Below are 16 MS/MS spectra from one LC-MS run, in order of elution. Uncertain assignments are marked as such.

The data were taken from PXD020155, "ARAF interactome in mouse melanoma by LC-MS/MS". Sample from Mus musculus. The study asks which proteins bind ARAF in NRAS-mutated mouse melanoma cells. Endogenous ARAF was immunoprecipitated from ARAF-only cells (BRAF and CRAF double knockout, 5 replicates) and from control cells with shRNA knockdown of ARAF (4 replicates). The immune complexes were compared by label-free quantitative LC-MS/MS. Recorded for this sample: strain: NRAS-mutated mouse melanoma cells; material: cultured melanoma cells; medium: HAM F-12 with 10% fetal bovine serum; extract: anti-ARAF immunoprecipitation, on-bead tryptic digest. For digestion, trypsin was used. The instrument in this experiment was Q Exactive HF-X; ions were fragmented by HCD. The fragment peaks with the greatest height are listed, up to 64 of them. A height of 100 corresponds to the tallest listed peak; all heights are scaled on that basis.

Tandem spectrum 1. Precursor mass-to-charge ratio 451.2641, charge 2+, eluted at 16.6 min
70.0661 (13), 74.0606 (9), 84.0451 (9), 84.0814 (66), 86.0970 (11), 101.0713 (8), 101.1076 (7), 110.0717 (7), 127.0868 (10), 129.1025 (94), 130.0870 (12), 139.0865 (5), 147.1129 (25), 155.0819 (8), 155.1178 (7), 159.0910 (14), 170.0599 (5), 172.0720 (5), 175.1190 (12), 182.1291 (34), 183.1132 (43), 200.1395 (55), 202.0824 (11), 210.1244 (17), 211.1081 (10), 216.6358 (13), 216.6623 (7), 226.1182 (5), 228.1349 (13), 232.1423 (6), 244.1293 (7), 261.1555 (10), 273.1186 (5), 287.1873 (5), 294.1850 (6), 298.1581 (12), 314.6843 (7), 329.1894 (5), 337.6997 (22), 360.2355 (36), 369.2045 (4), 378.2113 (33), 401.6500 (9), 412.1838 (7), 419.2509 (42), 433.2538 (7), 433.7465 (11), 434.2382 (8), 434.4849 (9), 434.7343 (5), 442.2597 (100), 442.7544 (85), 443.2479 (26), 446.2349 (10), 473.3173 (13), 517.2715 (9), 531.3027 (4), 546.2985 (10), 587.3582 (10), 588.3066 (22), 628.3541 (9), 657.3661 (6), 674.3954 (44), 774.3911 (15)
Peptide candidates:
#1 QVSNIGRK	80%
#2 something unlisted	20%
Neutral mass: 900.514 Da
Annotated peaks:
70.0661 13 ?
74.0606 9 ?
84.0451 9 immonium Q-NH3
84.0814 66 immonium K-NH3
86.0970 11 immonium L/I
101.0713 8 a1
101.1076 7 immonium K
110.0717 7 ?
127.0868 10 ?
129.1025 94 y1-H2O
130.0870 12 y1-NH3
139.0865 5 ?
147.1129 25 y1
155.0819 8 ?
155.1178 7 ?
159.0910 14 ?
170.0599 5 ?
172.0720 5 ?
175.1190 12 ?
182.1291 34 ?
183.1132 43 ?
200.1395 55 a2
202.0824 11 SN internal
210.1244 17 b2-H2O
211.1081 10 b2-NH3
216.6358 13 ?
216.6623 7 ?
226.1182 5 ?
228.1349 13 b2
232.1423 6 ?
244.1293 7 ?
261.1555 10 ?
273.1186 5 ?
287.1873 5 ?
294.1850 6 y5++
298.1581 12 ?
314.6843 7 ?
329.1894 5 y6-NH3++
337.6997 22 y6++
360.2355 36 y3
369.2045 4 b7-H2O++
378.2113 33 b7++
401.6500 9 ?
412.1838 7 b4-NH3
419.2509 42 ?
433.2538 7 ?
433.7465 11 ?
434.2382 8 ?
434.4849 9 ?
434.7343 5 ?
442.2597 100 p-H2O++
442.7544 85 p-NH3++
443.2479 26 ?
446.2349 10 ?
473.3173 13 y4
517.2715 9 ?
531.3027 4 ?
546.2985 10 ?
587.3582 10 y5
588.3066 22 ?
628.3541 9 ?
657.3661 6 y6-NH3
674.3954 44 y6
774.3911 15 ?

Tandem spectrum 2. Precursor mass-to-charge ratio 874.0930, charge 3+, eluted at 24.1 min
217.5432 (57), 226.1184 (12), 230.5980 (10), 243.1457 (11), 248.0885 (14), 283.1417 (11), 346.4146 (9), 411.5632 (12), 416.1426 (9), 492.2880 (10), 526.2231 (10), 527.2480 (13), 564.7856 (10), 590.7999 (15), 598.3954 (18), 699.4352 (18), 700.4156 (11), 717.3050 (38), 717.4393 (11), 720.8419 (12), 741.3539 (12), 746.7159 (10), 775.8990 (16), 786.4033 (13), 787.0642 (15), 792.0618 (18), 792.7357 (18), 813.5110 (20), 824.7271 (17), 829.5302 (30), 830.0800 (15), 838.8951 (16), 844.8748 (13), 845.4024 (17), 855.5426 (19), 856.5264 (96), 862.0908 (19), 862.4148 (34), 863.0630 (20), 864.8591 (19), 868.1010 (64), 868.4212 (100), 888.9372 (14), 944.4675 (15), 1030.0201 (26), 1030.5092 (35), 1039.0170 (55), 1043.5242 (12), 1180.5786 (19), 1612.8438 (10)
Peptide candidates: unidentified
Neutral mass: 2619.257 Da

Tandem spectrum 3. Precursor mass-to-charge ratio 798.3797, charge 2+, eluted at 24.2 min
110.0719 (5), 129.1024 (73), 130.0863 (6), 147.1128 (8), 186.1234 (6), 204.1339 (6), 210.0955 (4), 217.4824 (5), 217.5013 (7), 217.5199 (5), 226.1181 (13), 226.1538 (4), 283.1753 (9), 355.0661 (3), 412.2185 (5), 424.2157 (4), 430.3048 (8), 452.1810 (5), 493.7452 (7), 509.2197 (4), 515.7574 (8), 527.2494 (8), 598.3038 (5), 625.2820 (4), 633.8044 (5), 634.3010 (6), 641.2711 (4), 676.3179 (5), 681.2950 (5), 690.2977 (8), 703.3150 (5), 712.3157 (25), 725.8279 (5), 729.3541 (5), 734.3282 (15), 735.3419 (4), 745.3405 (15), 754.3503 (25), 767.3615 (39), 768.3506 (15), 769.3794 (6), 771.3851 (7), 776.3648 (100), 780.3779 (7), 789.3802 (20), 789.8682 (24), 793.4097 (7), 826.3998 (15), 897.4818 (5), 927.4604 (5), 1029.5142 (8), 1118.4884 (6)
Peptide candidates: none found
Neutral mass: 1594.745 Da

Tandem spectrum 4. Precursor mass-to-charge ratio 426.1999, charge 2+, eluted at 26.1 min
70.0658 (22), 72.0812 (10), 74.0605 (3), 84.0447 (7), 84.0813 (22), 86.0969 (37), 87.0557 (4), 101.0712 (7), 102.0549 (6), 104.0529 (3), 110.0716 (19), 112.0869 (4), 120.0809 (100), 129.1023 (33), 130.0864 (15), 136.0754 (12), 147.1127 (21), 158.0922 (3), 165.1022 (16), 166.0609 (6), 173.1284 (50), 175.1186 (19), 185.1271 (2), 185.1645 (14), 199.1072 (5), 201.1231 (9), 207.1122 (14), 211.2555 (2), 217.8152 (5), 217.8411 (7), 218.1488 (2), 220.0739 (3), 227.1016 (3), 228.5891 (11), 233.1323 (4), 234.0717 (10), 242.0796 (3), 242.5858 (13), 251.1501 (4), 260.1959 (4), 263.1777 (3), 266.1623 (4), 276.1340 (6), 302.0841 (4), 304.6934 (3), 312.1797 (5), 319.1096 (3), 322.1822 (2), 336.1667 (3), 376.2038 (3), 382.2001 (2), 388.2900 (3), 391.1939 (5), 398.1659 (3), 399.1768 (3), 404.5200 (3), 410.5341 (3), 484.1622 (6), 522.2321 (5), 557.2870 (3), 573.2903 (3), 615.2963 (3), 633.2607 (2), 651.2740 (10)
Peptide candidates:
#1 SLEMSER	55%
#2 something unlisted	45%
Neutral mass: 850.385 Da
Annotated peaks:
70.0658 22 ?
72.0812 10 ?
74.0605 3 ?
84.0447 7 immonium E-H2O
84.0813 22 ?
86.0969 37 immonium L/I
87.0557 4 ?
101.0712 7 ?
102.0549 6 immonium E
104.0529 3 immonium M
110.0716 19 ?
112.0869 4 immonium R-NH3
120.0809 100 ?
129.1023 33 ?
130.0864 15 ?
136.0754 12 ?
147.1127 21 ?
158.0922 3 y1-NH3
165.1022 16 ?
166.0609 6 ?
173.1284 50 a2
175.1186 19 y1
185.1271 2 ?
185.1645 14 ?
199.1072 5 ?
201.1231 9 b2
207.1122 14 ?
211.2555 2 ?
217.8152 5 ?
217.8411 7 ?
218.1488 2 ?
220.0739 3 ?
227.1016 3 ?
228.5891 11 ?
233.1323 4 ?
234.0717 10 ?
242.0796 3 ?
242.5858 13 ?
251.1501 4 ?
260.1959 4 ?
263.1777 3 ?
266.1623 4 ?
276.1340 6 ?
302.0841 4 ?
304.6934 3 ?
312.1797 5 ?
319.1096 3 ?
322.1822 2 ?
336.1667 3 ?
376.2038 3 ?
382.2001 2 ?
388.2900 3 ?
391.1939 5 y3
398.1659 3 ?
399.1768 3 ?
404.5200 3 ?
410.5341 3 ?
484.1622 6 ?
522.2321 5 y4
557.2870 3 ?
573.2903 3 ?
615.2963 3 ?
633.2607 2 y5-H2O
651.2740 10 y5

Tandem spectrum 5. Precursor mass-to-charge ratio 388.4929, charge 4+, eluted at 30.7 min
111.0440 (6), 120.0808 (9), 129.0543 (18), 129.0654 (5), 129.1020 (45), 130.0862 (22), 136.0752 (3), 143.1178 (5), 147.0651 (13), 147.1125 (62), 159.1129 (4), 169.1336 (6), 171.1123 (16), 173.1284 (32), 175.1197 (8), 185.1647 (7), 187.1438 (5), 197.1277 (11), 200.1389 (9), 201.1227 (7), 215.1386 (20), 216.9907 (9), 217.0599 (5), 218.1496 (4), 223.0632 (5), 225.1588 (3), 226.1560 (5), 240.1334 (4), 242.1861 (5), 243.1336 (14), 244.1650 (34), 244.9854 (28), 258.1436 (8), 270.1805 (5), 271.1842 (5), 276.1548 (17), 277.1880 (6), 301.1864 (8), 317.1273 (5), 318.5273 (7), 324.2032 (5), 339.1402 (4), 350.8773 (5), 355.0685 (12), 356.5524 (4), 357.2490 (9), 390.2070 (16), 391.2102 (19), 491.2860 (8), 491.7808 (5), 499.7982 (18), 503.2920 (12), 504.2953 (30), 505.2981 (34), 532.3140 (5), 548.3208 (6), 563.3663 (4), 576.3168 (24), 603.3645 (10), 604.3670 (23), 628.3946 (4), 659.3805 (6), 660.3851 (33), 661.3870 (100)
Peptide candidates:
#1 TIRLPRWLGITPK	50%
#2 something unlisted	50%
Neutral mass: 1549.942 Da
Annotated peaks:
111.0440 6 ?
120.0808 9 ?
129.0543 18 ?
129.0654 5 ?
129.1020 45 y1-H2O
130.0862 22 y1-NH3
136.0752 3 ?
143.1178 5 ?
147.0651 13 ?
147.1125 62 y1
159.1129 4 ?
169.1336 6 ?
171.1123 16 ?
173.1284 32 ?
175.1197 8 ?
185.1647 7 ?
187.1438 5 a2
197.1277 11 b2-H2O
200.1389 9 ?
201.1227 7 ?
215.1386 20 b2
216.9907 9 ?
217.0599 5 ?
218.1496 4 ?
223.0632 5 ?
225.1588 3 ?
226.1560 5 y2-H2O
240.1334 4 ?
242.1861 5 ?
243.1336 14 ?
244.1650 34 y2
244.9854 28 ?
258.1436 8 ?
270.1805 5 ?
271.1842 5 ?
276.1548 17 ?
277.1880 6 ?
301.1864 8 ?
317.1273 5 ?
318.5273 7 ?
324.2032 5 y8+++
339.1402 4 ?
350.8773 5 ?
355.0685 12 ?
356.5524 4 y9+++
357.2490 9 ?
390.2070 16 ?
391.2102 19 ?
491.2860 8 ?
491.7808 5 ?
499.7982 18 ?
503.2920 12 ?
504.2953 30 ?
505.2981 34 ?
532.3140 5 ?
548.3208 6 ?
563.3663 4 b5-H2O
576.3168 24 ?
603.3645 10 ?
604.3670 23 ?
628.3946 4 y6
659.3805 6 ?
660.3851 33 ?
661.3870 100 ?

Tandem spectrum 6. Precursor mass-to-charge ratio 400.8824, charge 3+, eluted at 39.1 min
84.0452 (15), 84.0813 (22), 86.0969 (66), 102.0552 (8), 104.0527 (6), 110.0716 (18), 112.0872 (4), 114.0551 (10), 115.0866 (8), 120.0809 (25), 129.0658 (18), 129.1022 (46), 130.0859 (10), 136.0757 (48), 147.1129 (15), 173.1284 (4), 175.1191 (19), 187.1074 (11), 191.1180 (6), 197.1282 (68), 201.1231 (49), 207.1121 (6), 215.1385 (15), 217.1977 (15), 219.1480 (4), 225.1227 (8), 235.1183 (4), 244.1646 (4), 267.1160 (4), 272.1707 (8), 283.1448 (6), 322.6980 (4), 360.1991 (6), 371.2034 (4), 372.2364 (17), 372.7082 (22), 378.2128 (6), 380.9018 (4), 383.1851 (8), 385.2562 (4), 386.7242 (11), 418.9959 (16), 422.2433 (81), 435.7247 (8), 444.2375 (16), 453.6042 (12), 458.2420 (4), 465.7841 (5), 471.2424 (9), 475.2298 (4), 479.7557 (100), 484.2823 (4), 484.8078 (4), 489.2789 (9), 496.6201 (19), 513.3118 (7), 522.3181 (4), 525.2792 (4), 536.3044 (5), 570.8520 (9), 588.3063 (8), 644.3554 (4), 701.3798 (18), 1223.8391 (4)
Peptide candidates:
#1 EIDVRIDRNA	50%
#2 EIDVRLDRNA	50%
Mass alone cannot separate the I and L versions.
Neutral mass: 1199.625 Da
Annotated peaks, assuming the first:
84.0452 15 immonium E-H2O
84.0813 22 ?
86.0969 66 immonium L/I
102.0552 8 a1
104.0527 6 ?
110.0716 18 ?
112.0872 4 immonium R-NH3
114.0551 10 ?
115.0866 8 ?
120.0809 25 ?
129.0658 18 ?
129.1022 46 ?
130.0859 10 ?
136.0757 48 ?
147.1129 15 ?
173.1284 4 ?
175.1191 19 ?
187.1074 11 ?
191.1180 6 ?
197.1282 68 ?
201.1231 49 ?
207.1121 6 ?
215.1385 15 a2
217.1977 15 ?
219.1480 4 ?
225.1227 8 b2-H2O
235.1183 4 ?
244.1646 4 ?
267.1160 4 ?
272.1707 8 ?
283.1448 6 ?
322.6980 4 ?
360.1991 6 y3
371.2034 4 DVR internal
372.2364 17 ?
372.7082 22 y6++
378.2128 6 ?
380.9018 4 ?
383.1851 8 ?
385.2562 4 ?
386.7242 11 ?
418.9959 16 ?
422.2433 81 y7++
435.7247 8 ?
444.2375 16 ?
453.6042 12 ?
458.2420 4 ?
465.7841 5 ?
471.2424 9 y8-NH3++
475.2298 4 y4
479.7557 100 y8++
484.2823 4 ?
484.8078 4 ?
489.2789 9 ?
496.6201 19 ?
513.3118 7 ?
522.3181 4 ?
525.2792 4 ?
536.3044 5 y9++
570.8520 9 ?
588.3063 8 y5
644.3554 4 ?
701.3798 18 ?
1223.8391 4 ?

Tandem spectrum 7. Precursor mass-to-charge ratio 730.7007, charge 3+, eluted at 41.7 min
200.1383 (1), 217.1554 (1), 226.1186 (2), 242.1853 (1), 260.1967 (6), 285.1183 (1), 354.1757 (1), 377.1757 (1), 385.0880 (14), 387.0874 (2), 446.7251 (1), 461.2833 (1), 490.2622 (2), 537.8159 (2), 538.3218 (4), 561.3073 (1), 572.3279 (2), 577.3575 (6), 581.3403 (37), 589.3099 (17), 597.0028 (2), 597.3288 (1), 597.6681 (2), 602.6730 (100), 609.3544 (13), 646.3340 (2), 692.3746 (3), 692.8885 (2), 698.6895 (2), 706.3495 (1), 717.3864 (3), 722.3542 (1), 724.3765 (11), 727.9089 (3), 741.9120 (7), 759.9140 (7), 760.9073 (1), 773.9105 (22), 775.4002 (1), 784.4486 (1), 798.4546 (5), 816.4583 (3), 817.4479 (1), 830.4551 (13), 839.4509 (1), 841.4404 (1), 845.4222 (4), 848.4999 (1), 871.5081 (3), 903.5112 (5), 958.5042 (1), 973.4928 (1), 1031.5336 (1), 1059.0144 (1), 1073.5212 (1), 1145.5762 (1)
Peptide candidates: unidentified
Neutral mass: 2189.080 Da

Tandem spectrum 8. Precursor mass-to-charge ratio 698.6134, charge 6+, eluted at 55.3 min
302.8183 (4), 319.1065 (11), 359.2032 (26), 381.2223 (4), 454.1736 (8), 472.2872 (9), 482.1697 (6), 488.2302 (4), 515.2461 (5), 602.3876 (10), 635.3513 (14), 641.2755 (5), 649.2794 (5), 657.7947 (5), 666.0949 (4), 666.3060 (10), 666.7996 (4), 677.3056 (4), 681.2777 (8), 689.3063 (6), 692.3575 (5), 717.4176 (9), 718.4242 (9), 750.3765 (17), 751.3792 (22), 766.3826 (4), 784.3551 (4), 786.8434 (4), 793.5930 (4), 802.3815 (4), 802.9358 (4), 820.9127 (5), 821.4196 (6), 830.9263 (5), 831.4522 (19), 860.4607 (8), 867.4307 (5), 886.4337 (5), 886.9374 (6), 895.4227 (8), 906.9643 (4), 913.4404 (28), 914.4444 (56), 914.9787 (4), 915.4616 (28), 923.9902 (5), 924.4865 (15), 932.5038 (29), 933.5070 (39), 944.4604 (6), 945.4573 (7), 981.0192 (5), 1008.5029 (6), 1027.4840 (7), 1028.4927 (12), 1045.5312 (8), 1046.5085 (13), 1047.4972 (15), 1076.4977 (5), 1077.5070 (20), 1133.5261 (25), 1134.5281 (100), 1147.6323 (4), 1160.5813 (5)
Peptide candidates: no confident match
Neutral mass: 4185.637 Da
Seems to contain ions of: NM(ox)GYYDYISPR (2+), giving b3 319.1065, y3 359.2032, y4 472.2872, b4 482.1697, y5 635.3513, y6 750.3765, y7 913.4404, y8 1076.4977, y9 1133.5261

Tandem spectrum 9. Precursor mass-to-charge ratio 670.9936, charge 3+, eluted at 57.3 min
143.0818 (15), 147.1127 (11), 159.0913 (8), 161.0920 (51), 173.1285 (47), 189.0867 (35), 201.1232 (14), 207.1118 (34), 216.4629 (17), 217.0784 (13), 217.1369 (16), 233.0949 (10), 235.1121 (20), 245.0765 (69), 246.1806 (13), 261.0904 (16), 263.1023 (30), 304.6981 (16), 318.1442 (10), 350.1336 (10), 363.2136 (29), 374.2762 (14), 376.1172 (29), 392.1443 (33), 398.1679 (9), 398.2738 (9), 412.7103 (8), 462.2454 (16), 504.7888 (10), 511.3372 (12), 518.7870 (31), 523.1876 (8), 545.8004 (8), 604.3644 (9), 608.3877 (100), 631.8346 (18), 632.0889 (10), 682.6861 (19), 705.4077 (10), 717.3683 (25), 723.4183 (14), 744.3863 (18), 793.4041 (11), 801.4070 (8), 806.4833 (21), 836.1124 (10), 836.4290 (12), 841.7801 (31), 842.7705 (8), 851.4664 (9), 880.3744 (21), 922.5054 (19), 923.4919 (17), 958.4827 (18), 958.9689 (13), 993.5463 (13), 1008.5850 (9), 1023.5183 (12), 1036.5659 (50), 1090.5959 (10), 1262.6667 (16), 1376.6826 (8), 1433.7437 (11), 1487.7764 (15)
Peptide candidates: no reliable match
Neutral mass: 2009.959 Da

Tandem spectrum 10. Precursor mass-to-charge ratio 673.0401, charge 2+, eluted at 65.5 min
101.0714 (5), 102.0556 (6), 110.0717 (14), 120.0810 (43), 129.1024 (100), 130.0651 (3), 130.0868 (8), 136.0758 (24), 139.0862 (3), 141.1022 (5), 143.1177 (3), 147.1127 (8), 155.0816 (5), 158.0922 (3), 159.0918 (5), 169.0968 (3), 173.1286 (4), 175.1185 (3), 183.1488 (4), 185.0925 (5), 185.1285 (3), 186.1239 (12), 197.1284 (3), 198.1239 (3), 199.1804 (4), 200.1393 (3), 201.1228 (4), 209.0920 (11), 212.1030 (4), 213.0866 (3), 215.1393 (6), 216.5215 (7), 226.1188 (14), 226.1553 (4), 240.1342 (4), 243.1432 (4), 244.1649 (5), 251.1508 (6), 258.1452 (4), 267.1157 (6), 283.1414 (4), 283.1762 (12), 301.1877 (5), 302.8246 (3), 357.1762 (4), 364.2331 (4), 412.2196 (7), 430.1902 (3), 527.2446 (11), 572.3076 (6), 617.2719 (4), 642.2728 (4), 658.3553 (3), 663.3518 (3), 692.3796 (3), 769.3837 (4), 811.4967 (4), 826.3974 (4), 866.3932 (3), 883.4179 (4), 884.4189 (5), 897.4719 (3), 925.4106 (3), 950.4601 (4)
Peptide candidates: none found
Neutral mass: 1344.066 Da

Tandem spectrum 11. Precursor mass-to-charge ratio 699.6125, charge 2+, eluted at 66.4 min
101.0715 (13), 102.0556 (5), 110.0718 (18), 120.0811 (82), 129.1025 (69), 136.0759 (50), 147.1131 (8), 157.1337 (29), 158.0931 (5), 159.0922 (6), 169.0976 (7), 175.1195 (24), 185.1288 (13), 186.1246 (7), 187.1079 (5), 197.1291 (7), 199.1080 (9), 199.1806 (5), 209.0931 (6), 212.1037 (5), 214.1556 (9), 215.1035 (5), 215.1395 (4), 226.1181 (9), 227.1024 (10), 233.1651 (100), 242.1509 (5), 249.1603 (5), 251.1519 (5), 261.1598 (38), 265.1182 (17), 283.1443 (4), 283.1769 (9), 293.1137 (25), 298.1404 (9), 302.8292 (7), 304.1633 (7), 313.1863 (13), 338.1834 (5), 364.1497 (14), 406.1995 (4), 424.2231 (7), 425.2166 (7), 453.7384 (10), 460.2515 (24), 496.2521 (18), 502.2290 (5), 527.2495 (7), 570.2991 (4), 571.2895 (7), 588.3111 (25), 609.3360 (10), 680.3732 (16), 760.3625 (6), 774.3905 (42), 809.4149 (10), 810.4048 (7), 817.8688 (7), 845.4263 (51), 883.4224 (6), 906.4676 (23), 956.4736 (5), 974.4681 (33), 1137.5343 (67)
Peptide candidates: unknown
Neutral mass: 1397.210 Da

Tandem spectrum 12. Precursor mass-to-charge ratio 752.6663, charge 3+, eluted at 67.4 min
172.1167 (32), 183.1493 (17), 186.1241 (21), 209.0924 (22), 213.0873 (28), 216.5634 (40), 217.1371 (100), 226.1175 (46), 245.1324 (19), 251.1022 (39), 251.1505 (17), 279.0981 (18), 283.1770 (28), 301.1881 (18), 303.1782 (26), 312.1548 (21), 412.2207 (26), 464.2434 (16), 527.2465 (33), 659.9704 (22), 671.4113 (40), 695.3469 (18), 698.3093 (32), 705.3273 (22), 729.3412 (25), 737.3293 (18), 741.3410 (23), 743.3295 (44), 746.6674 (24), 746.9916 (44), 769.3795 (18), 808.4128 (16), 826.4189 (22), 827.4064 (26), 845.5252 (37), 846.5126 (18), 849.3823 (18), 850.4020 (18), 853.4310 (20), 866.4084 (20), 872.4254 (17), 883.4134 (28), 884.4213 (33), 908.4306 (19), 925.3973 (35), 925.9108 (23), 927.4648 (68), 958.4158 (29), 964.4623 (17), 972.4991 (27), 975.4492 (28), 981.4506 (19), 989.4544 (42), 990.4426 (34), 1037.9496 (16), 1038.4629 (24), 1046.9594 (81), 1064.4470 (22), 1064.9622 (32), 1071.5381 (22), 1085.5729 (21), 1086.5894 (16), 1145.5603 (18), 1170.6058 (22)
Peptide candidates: no peptide assigned
Neutral mass: 2254.977 Da

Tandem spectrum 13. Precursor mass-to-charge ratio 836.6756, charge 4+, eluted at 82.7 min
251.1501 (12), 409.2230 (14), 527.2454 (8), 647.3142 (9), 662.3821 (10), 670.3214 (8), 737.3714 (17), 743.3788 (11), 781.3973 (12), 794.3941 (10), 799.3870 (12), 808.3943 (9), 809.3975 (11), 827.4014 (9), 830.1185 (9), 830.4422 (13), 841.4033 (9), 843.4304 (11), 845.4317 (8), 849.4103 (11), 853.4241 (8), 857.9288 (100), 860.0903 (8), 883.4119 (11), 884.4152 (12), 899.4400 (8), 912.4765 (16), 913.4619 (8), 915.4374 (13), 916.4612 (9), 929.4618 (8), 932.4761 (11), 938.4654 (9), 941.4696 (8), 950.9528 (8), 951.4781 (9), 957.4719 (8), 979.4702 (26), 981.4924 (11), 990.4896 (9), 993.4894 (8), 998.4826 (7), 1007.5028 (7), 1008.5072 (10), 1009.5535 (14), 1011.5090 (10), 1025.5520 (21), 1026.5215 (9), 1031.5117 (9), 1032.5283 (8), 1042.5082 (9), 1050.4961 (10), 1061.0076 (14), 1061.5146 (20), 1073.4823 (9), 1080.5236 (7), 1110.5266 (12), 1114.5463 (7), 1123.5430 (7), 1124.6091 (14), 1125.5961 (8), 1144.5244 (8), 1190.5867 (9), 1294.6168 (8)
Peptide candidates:
#1 AGQTLQAELLVVYGADPGSPDVNGRTPIDYAR	90%
Chemical formula: C146H231N41O49
Calculated mass: 3342.6844 Da
Error: -3.3 ppm
Species: Mus musculus
Neutral mass: 3342.673 Da
Annotated peaks:
251.1501 12 ?
409.2230 14 y3
527.2454 8 ?
647.3142 9 ?
662.3821 10 ?
670.3214 8 ?
737.3714 17 y13++
743.3788 11 ?
781.3973 12 b8-H2O
794.3941 10 ?
799.3870 12 b8
808.3943 9 ?
809.3975 11 y15++
827.4014 9 ?
830.1185 9 ?
830.4422 13 ?
841.4033 9 ?
843.4304 11 ?
845.4317 8 ?
849.4103 11 y16-NH3++
853.4241 8 ?
857.9288 100 y16++
860.0903 8 ?
883.4119 11 ?
884.4152 12 ?
899.4400 8 ?
912.4765 16 b9
913.4619 8 ?
915.4374 13 y17++
916.4612 9 ?
929.4618 8 ?
932.4761 11 ?
938.4654 9 ?
941.4696 8 ?
950.9528 8 y18++
951.4781 9 ?
957.4719 8 ?
979.4702 26 y19++
981.4924 11 ?
990.4896 9 ?
993.4894 8 ?
998.4826 7 ?
1007.5028 7 ?
1008.5072 10 ?
1009.5535 14 ?
1011.5090 10 ?
1025.5520 21 b10
1026.5215 9 ?
1031.5117 9 y9-NH3
1032.5283 8 ?
1042.5082 9 ?
1050.4961 10 ?
1061.0076 14 y20++
1061.5146 20 y20++ iso1
1073.4823 9 ?
1080.5236 7 ?
1110.5266 12 y21++
1114.5463 7 ?
1123.5430 7 ?
1124.6091 14 b11
1125.5961 8 ?
1144.5244 8 ?
1190.5867 9 ?
1294.6168 8 ?

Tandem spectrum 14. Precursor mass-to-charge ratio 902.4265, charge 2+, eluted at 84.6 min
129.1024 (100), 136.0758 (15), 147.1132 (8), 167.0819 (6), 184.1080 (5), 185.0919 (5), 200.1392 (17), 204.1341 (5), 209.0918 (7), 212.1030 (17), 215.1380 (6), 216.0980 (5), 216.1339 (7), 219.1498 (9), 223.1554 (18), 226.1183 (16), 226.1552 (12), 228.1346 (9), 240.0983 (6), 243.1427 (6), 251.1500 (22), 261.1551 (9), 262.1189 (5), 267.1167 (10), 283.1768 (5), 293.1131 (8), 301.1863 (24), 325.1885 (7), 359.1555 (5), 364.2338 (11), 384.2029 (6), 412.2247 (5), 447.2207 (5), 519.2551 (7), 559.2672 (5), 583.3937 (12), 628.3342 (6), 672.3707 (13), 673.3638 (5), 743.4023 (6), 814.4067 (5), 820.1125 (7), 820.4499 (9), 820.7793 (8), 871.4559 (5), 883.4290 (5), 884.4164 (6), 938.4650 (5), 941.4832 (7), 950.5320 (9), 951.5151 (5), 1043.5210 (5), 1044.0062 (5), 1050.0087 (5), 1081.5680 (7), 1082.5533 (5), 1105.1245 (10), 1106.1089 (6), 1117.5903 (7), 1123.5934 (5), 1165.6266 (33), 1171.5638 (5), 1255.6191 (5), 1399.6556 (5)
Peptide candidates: unassigned
Neutral mass: 1802.838 Da

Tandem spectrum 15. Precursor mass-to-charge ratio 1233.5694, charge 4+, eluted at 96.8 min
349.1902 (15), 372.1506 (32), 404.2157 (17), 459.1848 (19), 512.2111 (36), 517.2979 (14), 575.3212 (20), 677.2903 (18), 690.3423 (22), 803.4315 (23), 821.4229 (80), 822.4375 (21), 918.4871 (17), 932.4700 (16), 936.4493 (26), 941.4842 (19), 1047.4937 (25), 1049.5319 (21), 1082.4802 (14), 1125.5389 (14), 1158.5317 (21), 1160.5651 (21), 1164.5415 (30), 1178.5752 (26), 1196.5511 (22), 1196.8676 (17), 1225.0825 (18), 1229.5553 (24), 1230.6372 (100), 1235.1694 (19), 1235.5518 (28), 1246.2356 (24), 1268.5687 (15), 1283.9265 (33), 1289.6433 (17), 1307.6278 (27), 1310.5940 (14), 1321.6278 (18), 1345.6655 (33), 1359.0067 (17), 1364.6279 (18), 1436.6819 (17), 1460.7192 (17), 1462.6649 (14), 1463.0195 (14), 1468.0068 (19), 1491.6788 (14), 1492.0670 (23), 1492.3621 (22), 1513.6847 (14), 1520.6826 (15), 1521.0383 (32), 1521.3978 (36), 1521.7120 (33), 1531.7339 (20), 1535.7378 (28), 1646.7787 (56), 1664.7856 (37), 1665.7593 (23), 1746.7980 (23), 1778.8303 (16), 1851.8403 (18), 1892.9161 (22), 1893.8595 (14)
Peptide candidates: no reliable match
Neutral mass: 4930.248 Da

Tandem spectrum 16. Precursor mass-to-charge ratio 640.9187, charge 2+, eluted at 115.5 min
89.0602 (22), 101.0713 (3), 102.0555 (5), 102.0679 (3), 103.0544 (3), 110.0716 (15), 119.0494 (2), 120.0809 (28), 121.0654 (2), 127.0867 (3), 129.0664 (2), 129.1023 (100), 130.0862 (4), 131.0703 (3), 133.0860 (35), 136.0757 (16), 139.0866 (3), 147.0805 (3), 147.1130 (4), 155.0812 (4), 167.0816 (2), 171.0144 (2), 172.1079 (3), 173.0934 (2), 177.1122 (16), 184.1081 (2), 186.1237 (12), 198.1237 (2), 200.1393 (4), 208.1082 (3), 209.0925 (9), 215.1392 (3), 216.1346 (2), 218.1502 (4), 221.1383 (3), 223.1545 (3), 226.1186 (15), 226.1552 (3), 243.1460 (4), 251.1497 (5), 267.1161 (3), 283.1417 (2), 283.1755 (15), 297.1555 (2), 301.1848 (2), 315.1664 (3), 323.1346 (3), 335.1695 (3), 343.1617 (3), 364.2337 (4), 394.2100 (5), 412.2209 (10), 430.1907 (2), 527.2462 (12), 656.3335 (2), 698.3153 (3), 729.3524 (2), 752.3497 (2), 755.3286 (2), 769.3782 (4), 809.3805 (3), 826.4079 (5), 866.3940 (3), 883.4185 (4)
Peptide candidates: not identified
Neutral mass: 1279.823 Da